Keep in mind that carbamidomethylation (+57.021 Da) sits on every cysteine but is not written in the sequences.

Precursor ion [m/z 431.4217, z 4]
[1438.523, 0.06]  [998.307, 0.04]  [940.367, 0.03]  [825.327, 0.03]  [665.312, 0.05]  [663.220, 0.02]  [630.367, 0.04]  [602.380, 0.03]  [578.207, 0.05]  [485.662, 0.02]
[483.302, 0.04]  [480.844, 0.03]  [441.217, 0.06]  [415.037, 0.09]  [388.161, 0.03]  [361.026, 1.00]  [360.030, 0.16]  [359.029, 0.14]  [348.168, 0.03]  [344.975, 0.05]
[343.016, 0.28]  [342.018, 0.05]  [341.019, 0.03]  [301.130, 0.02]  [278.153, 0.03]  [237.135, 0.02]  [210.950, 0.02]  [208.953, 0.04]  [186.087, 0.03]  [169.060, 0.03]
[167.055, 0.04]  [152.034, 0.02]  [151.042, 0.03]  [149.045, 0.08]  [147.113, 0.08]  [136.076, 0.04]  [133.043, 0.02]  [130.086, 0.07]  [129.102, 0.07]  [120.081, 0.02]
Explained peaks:
ion	m/z
y1 +K	147.113
y2 +M	278.153
y3 +Y	441.217
y5 +SH	665.312
y7 +DC	940.367
y11	1438.523
b2 +GQ	186.087
y1-18	129.102
y1-17	130.086
b2-17	169.060
immonium C(cam)	133.043
immonium Y	136.076
First choice: GQVHDDMDCSHYMK (99%)
Monoisotopic mass: 1721.6596 Da
Precursor mass error: -1.1 ppm
Matched intensity: 18%
Bonds covered: 7 of 13
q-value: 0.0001
Precursor neutral mass: 1721.658 Da
Order not fixed by the main ion series: G1-Q2, H4-M7, D8-C9, S10-H11

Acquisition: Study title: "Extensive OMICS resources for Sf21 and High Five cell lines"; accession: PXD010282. Species listed for the study: Spodoptera frugiperda and Trichoplusia ni. The sample: strain: High Five; material: cells; extract: tryptic peptides, high pH reversed-phase prefractionated; method: MaxQuant Andromeda peak list, HCD FTMS. Protease used: trypsin. Note that fragments of known charge are reported as if singly charged.